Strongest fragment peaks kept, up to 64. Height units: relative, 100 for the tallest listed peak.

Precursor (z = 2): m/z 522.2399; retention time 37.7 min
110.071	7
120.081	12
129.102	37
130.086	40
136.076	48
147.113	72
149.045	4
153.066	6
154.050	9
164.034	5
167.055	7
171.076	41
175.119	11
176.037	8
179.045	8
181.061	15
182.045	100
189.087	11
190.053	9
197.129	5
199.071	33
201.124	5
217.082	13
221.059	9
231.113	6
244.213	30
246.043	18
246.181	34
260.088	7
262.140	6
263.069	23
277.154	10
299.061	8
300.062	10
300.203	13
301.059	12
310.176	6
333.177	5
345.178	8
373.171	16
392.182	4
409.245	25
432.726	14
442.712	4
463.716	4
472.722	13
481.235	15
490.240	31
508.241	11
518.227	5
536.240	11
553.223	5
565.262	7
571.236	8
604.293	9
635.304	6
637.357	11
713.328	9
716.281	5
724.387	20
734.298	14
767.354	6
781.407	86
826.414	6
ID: DM[Oxidation]GSDLYVK [99%]
Formula: C44H70N10O17S | Intensity explained: 49% | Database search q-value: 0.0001 | Protein: Ankyrin repeat protein, putative (EHI_155190, C4LW73) | Location: 329-337 | Species: Entamoeba histolytica | Measured neutral mass: 1042.465 Da
Labelled peaks:
m/z 129.102: y1-H2O
m/z 130.086: y1-NH3
m/z 136.076: imm Y
m/z 147.113: y1
m/z 199.071: b2-CH4SO
m/z 246.181: y2
m/z 260.088: int(GSD)
m/z 263.069: b2
m/z 310.176: y5-H2O²⁺
m/z 373.171: int(GSDL)
m/z 392.182: int(DLY)
m/z 409.245: y3
m/z 490.240: parent-CH4SO²⁺
m/z 571.236: b6-CH4SO
m/z 637.357: y5
m/z 724.387: y6
m/z 734.298: b7-CH4SO
m/z 781.407: y7

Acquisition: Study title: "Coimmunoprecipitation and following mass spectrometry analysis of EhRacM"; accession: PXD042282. Source species: Entamoeba histolytica HM-1:IMSS. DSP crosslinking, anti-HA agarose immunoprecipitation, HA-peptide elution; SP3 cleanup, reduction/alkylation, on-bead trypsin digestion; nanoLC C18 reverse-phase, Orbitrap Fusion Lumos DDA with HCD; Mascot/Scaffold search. The sample: strain: HM-1:IMSS; material: trophozoites; genotype: HA-EhRacM overexpression; treatment: DSP crosslinking; medium: BIS medium; extract: anti-HA co-immunoprecipitation eluate. Proteins were subjected to digestion with trypsin. Acquisition was done on Orbitrap Fusion Lumos.